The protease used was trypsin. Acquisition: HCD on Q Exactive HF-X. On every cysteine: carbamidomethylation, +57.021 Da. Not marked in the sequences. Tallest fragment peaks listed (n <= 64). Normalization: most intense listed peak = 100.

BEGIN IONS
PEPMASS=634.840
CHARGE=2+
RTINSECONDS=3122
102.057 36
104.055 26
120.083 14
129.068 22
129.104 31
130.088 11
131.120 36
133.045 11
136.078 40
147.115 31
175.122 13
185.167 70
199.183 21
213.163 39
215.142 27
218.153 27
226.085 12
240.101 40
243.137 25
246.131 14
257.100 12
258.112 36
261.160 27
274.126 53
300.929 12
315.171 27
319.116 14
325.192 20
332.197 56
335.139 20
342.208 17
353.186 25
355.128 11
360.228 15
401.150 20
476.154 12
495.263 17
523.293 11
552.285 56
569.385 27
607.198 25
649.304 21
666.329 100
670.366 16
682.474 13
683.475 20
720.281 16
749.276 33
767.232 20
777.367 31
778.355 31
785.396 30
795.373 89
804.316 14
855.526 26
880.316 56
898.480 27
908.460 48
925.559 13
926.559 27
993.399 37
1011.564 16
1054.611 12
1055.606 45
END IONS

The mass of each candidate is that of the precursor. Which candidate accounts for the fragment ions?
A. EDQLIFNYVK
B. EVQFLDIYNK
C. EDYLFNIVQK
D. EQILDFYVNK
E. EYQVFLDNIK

EQILDFYVNK, labeled D. Matching the b and y ions to the spectrum gives 3 for A, 2 for B, 1 for C, 9 for D and 1 for E.

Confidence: very high
Fragment matches:
- 102.057: a1
- 120.083: Imm-F
- 129.104: y1-H2O
- 130.088: y1-NH3
- 136.078: Imm-Y
- 147.115: y1
- 240.101: b2-H2O
- 258.112: b2
- 261.160: y2
- 353.186: b3-H2O
- 360.228: y3
- 523.293: y4
- 670.366: y5
- 785.396: y6
- 898.480: y7
- 1011.564: y8
Likely interfering peptide: LVEAGDLPIIAR, 2+, precursor 633.89. Ions: y1 175.122, b2 213.163, b3 342.208, y5 569.385, y6 682.474, y9 925.559, y10 1054.611